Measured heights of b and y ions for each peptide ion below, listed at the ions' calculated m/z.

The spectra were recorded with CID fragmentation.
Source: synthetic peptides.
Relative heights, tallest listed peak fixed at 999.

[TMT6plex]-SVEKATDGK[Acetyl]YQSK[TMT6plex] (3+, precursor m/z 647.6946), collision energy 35
296.187 -- 40 = y3++,
317.202 -- 30 = b1,
337.208 -- 20 = b4++,
372.726 -- 40 = b5++,
376.276 -- 460 = y1,
377.718 -- 190 = y4++,
416.271 -- 20 = b2,
423.250 -- 40 = b6++,
462.771 -- 80 = y5++,
463.308 -- 999 = y2,
480.764 -- 50 = b7++,
491.282 -- 90 = y6++,
509.274 -- 60 = b8++,
545.313 -- 40 = b3,
548.795 -- 50 = y7++,
591.366 -- 969 = y3,
594.327 -- 340 = b9++,
599.319 -- 90 = y8++,
634.838 -- 80 = y9++,
673.408 -- 150 = b4,
675.859 -- 470 = b10++,
698.885 -- 20 = y10++,
739.888 -- 430 = b11++,
744.445 -- 120 = b5,
754.430 -- 789 = y4,
783.404 -- 230 = b12++,
812.941 -- 20 = y12++,
845.493 -- 110 = b6,
924.535 -- 40 = y5,
960.520 -- 160 = b7,
981.557 -- 80 = y6,
1017.541 -- 80 = b8,
1096.584 -- 70 = y7,
1187.647 -- 150 = b9,
1197.631 -- 30 = y8

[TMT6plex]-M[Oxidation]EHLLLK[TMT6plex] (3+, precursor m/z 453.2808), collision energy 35
322.157 -- 749 = b3++,
358.268 -- 40 = y4++,
376.276 -- 440 = y1,
377.206 -- 80 = b1,
378.699 -- 929 = b4++,
426.797 -- 60 = y5++,
435.241 -- 969 = b5++,
489.360 -- 999 = y2,
491.783 -- 270 = b6++,
506.248 -- 30 = b2,
602.444 -- 709 = y3,
643.307 -- 310 = b3,
715.528 -- 100 = y4,
756.391 -- 40 = b4

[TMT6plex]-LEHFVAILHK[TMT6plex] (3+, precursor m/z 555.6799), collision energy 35
257.171 -- 120 = y2++,
305.182 -- 40 = b3++,
313.713 -- 70 = y3++,
370.255 -- 40 = y4++,
376.276 -- 210 = y1,
378.716 -- 150 = b4++,
405.774 -- 50 = y5++,
428.250 -- 190 = b5++,
455.308 -- 20 = y6++,
463.768 -- 999 = b6++,
472.297 -- 20 = b2,
513.335 -- 490 = y2,
520.311 -- 220 = b7++,
528.842 -- 20 = y7++,
576.853 -- 10 = b8++,
609.356 -- 70 = b3,
626.419 -- 180 = y3,
645.382 -- 100 = b9++,
661.893 -- 10 = y9++,
739.503 -- 50 = y4,
756.424 -- 40 = b4,
810.540 -- 40 = y5,
855.493 -- 40 = b5,
926.530 -- 40 = b6,
1039.614 -- 40 = b7,
1152.698 -- 50 = b8

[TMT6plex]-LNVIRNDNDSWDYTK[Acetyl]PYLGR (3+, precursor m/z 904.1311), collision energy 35
343.254 -- 30 = b1,
413.279 -- 40 = b5++,
457.297 -- 60 = b2,
470.301 -- 20 = b6++,
508.288 -- 10 = y4,
527.814 -- 370 = b7++,
556.366 -- 80 = b3,
584.835 -- 50 = b8++,
605.341 -- 260 = y5,
642.349 -- 999 = b9++,
669.450 -- 110 = b4,
670.835 -- 30 = y10++,
685.865 -- 60 = b10++,
775.446 -- 80 = y6,
778.905 -- 50 = b11++,
825.551 -- 30 = b5,
828.886 -- 60 = y13++,
836.418 -- 819 = b12++,
876.494 -- 140 = y7,
886.400 -- 20 = y14++,
917.950 -- 90 = b13++,
943.421 -- 10 = y15++,
968.474 -- 70 = b14++,
1021.472 -- 40 = y16++,
1039.557 -- 729 = y8,
1053.526 -- 210 = b15++,
1054.621 -- 60 = b7,
1078.014 -- 20 = y17++,
1102.053 -- 10 = b16++,
1127.548 -- 60 = y18++,
1154.584 -- 130 = y9,
1168.664 -- 10 = b8,
1183.584 -- 40 = b17++,
1184.569 -- 130 = y19++,
1240.126 -- 20 = b18++,
1268.637 -- 70 = b19++,
1283.691 -- 30 = b9,
1340.663 -- 50 = y10,
1370.723 -- 10 = b10,
1427.695 -- 410 = y11,
1542.722 -- 10 = y12,
1656.765 -- 110 = y13,
1671.829 -- 10 = b12,
1935.940 -- 10 = b14

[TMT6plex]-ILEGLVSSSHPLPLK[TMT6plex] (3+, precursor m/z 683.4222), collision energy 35
293.710 -- 70 = y3++,
343.254 -- 30 = b1,
376.276 -- 180 = y1,
398.778 -- 40 = y5++,
456.338 -- 20 = b2,
467.308 -- 40 = y6++,
489.360 -- 60 = y2,
510.824 -- 30 = y7++,
554.340 -- 40 = y8++,
585.381 -- 100 = b3,
586.413 -- 829 = y3,
597.856 -- 40 = y9++,
626.859 -- 450 = b10++,
642.402 -- 110 = b4,
647.390 -- 100 = y10++,
675.385 -- 639 = b11++,
699.497 -- 90 = y4,
732.443 -- 410 = y12++,
755.486 -- 130 = b5,
780.453 -- 80 = b13++,
796.549 -- 999 = y5,
836.995 -- 50 = b14++,
853.506 -- 70 = y14++,
854.555 -- 120 = b6,
933.608 -- 30 = y6,
941.587 -- 130 = b7,
1020.640 -- 10 = y7,
1028.619 -- 30 = b8,
1115.651 -- 140 = b9,
1194.704 -- 10 = y9,
1252.710 -- 40 = b10

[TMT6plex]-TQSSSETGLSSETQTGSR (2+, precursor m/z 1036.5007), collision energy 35
319.172 -- 40 = y3,
331.218 -- 220 = b1,
420.220 -- 110 = y4,
459.276 -- 110 = b2,
476.720 -- 40 = y9++,
546.308 -- 300 = b3,
548.279 -- 60 = y5,
633.341 -- 200 = b4,
649.326 -- 619 = y6,
676.818 -- 20 = y13++,
720.373 -- 110 = b5,
778.369 -- 150 = y7,
807.366 -- 10 = y16++,
849.415 -- 799 = b6,
865.401 -- 350 = y8,
950.463 -- 549 = b7,
952.433 -- 769 = y9,
1007.484 -- 350 = b8,
1065.517 -- 110 = y10,
1120.568 -- 659 = b9,
1122.539 -- 739 = y11,
1207.600 -- 260 = b10,
1223.586 -- 999 = y12,
1294.632 -- 90 = b11,
1352.629 -- 230 = y13,
1423.675 -- 330 = b12,
1439.661 -- 390 = y14,
1524.723 -- 40 = b13,
1526.693 -- 350 = y15,
1613.725 -- 240 = y16,
1652.781 -- 80 = b14,
1741.783 -- 220 = y17,
1753.829 -- 20 = b15,
1810.850 -- 10 = b16,
1897.882 -- 160 = b17

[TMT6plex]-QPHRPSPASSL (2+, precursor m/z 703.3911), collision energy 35
358.229 -- 539 = b1,
455.282 -- 10 = b2,
466.767 -- 30 = b6++,
474.256 -- 120 = y5,
476.254 -- 10 = y9++,
515.293 -- 50 = b7++,
524.780 -- 30 = y10++,
550.812 -- 140 = b8++,
561.288 -- 20 = y6,
592.340 -- 80 = b3,
594.328 -- 140 = b9++,
637.844 -- 310 = b10++,
658.341 -- 170 = y7,
748.442 -- 160 = b4,
814.442 -- 70 = y8,
932.526 -- 40 = b6,
951.501 -- 30 = y9,
1048.553 -- 999 = y10

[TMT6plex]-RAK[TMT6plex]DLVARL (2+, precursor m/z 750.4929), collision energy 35
359.240 -- 10 = y3,
386.271 -- 30 = b1,
457.308 -- 30 = b2,
458.309 -- 180 = y4,
465.300 -- 160 = b4++,
522.342 -- 30 = y7++,
557.861 -- 20 = y8++,
571.393 -- 919 = y5,
606.895 -- 70 = b7++,
684.946 -- 889 = b8++,
686.420 -- 200 = y6,
814.566 -- 30 = b3,
929.593 -- 999 = b4,
1042.677 -- 20 = b5,
1043.677 -- 20 = y7,
1114.715 -- 70 = y8,
1141.746 -- 30 = b6,
1212.783 -- 50 = b7

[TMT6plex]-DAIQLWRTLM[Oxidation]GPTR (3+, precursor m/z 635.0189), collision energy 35
556.824 -- 999 = b7++,
607.348 -- 999 = b8++,
657.377 -- 999 = b4,
737.408 -- 999 = b10++,
770.461 -- 999 = b5,
779.930 -- 999 = y13++

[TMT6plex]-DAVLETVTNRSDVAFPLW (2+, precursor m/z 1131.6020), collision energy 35
345.197 -- 80 = b1,
415.234 -- 100 = y3,
416.234 -- 130 = b2,
515.303 -- 150 = b3,
545.788 -- 10 = y9++,
562.302 -- 50 = y4,
628.387 -- 90 = b4,
664.872 -- 40 = b10++,
702.867 -- 30 = y12++,
708.388 -- 30 = b11++,
732.408 -- 30 = y6,
753.391 -- 20 = y13++,
757.429 -- 200 = b5,
765.902 -- 500 = b12++,
815.436 -- 250 = b13++,
817.912 -- 40 = y14++,
847.435 -- 30 = y7,
850.954 -- 320 = b14++,
858.477 -- 120 = b6,
874.454 -- 30 = y15++,
923.989 -- 80 = y16++,
924.489 -- 999 = b15++,
934.467 -- 70 = y8,
957.545 -- 110 = b7,
959.507 -- 100 = y17++,
973.015 -- 190 = b16++,
1029.557 -- 599 = b17++,
1058.593 -- 170 = b8,
1090.568 -- 150 = y9,
1172.636 -- 30 = b9,
1204.611 -- 70 = y10,
1305.659 -- 120 = y11,
1328.737 -- 50 = b10,
1404.727 -- 50 = y12,
1415.769 -- 30 = b11,
1505.775 -- 100 = y13,
1530.796 -- 100 = b12,
1629.865 -- 80 = b13,
1634.817 -- 60 = y14,
1700.902 -- 110 = b14,
1747.901 -- 80 = y15,
1846.970 -- 40 = y16,
1847.970 -- 280 = b15,
1918.007 -- 40 = y17

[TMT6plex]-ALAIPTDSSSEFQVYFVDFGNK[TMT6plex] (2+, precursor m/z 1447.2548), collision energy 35
414.291 -- 125 = b2,
485.328 -- 724 = b3,
490.319 -- 50 = y2,
547.340 -- 125 = y3,
598.413 -- 999 = b4,
694.409 -- 674 = y4,
695.465 -- 125 = b5,
796.513 -- 50 = b6,
809.435 -- 425 = y5,
908.504 -- 200 = y6,
911.540 -- 500 = b7,
948.472 -- 25 = y14++,
998.572 -- 125 = b8,
1049.502 -- 50 = y16++,
1055.572 -- 450 = y7,
1085.604 -- 75 = b9,
1148.552 -- 125 = y18++,
1172.636 -- 150 = b10,
1205.094 -- 100 = y19++,
1218.636 -- 724 = y8,
1240.613 -- 25 = y20++,
1297.155 -- 75 = y21++,
1301.679 -- 200 = b11,
1317.704 -- 275 = y9,
1448.747 -- 50 = b12,
1576.806 -- 250 = b13,
1592.831 -- 275 = y11,
1675.874 -- 300 = b14,
1721.874 -- 75 = y12,
1808.906 -- 100 = y13,
1838.937 -- 200 = b15,
1895.938 -- 75 = y14,
1982.970 -- 549 = y15,
1986.006 -- 125 = b16

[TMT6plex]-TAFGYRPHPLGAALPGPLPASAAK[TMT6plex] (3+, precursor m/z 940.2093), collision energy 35
331.218 -- 10 = b1,
376.276 -- 60 = y1,
387.240 -- 10 = y6++,
402.255 -- 20 = b2,
447.313 -- 30 = y2,
511.785 -- 10 = b7++,
518.350 -- 20 = y3,
520.819 -- 10 = y9++,
549.323 -- 20 = b3,
569.345 -- 200 = y10++,
580.314 -- 30 = b8++,
605.382 -- 50 = y4,
606.345 -- 10 = b4,
625.887 -- 50 = y11++,
628.841 -- 10 = b9++,
661.406 -- 10 = y12++,
676.419 -- 30 = y5,
685.383 -- 40 = b10++,
696.924 -- 20 = y13++,
713.893 -- 40 = b11++,
725.435 -- 10 = y14++,
749.412 -- 90 = b12++,
769.408 -- 40 = b5,
773.472 -- 300 = y6,
781.977 -- 20 = y15++,
784.930 -- 390 = b13++,
830.503 -- 50 = y16++,
841.472 -- 839 = b14++,
886.556 -- 300 = y7,
889.999 -- 120 = b15++,
899.033 -- 80 = y17++,
918.510 -- 999 = b16++,
925.509 -- 100 = b6,
947.559 -- 10 = y18++,
967.036 -- 20 = b17++,
983.609 -- 70 = y8,
1022.562 -- 10 = b7,
1023.578 -- 170 = b18++,
1025.610 -- 40 = y19++,
1040.630 -- 50 = y9,
1072.104 -- 20 = b19++,
1107.623 -- 40 = b20++,
1135.652 -- 40 = y21++,
1137.683 -- 450 = y10,
1151.139 -- 20 = b21++,
1159.621 -- 50 = b8,
1186.657 -- 30 = b22++,
1209.186 -- 50 = y22++,
1222.176 -- 50 = b23++,
1244.705 -- 60 = y23++,
1250.767 -- 40 = y11,
1321.804 -- 50 = y12,
1392.841 -- 10 = y13,
1449.863 -- 10 = y14,
1497.816 -- 10 = b12,
1568.854 -- 20 = b13,
1660.000 -- 10 = y16,
1681.938 -- 160 = b14

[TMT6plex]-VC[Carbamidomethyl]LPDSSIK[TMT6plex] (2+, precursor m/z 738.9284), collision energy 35
329.239 -- 180 = b1,
376.276 -- 230 = y1,
489.360 -- 539 = y2,
574.813 -- 250 = y8++,
576.392 -- 60 = y3,
602.353 -- 450 = b3,
663.424 -- 999 = y4,
699.406 -- 10 = b4,
778.451 -- 50 = y5,
814.433 -- 749 = b5,
875.504 -- 929 = y6,
901.465 -- 40 = b6,
988.588 -- 240 = y7,
1101.581 -- 100 = b8,
1148.618 -- 320 = y8

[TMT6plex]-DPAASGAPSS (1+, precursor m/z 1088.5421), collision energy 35
345.197 -- 90 = b1,
442.250 -- 10 = b2,
513.287 -- 80 = b3,
584.324 -- 140 = b4,
671.356 -- 130 = b5,
728.378 -- 310 = b6,
744.352 -- 180 = y9,
799.415 -- 999 = b7,
896.468 -- 20 = b8,
983.500 -- 120 = b9